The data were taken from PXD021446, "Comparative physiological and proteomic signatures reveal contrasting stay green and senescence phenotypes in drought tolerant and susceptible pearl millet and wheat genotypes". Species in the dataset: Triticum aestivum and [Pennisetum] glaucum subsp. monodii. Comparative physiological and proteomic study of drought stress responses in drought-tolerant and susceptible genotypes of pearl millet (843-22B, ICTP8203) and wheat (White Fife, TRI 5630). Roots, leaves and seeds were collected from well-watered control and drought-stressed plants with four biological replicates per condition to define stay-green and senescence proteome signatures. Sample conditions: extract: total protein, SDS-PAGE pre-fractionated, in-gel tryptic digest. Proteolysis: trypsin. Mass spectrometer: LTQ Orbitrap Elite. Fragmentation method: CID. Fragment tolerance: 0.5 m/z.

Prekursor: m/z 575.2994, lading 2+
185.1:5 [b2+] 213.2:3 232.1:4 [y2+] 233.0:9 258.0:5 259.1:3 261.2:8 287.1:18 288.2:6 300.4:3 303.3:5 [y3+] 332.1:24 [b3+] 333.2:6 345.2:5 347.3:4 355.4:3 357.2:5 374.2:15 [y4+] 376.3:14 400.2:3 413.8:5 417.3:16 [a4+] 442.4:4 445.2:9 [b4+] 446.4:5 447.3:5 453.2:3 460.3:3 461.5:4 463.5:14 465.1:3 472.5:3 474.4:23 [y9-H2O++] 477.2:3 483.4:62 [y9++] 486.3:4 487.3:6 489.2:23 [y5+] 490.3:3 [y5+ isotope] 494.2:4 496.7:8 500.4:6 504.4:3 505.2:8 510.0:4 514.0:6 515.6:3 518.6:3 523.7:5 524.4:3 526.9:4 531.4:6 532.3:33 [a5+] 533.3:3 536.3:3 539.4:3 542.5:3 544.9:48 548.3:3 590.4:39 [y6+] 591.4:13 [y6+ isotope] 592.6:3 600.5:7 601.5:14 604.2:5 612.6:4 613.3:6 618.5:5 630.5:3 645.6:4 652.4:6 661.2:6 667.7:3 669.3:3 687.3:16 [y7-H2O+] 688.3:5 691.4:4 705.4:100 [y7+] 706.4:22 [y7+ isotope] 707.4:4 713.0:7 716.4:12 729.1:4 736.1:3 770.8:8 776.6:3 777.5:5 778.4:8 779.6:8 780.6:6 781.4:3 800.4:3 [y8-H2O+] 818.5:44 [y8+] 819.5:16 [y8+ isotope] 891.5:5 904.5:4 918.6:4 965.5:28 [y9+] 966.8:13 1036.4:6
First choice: LAFLDTDAAGR [0.99]
Molecular formula: C50H80N14O17
Mass error: +1.4 ppm
Share of listed intensity explained: 52%
Cleavages seen: 8 of 10
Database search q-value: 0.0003
Precursor neutral mass: 1148.584 Da
Stretches of unproven order: L1-A2, G10-R11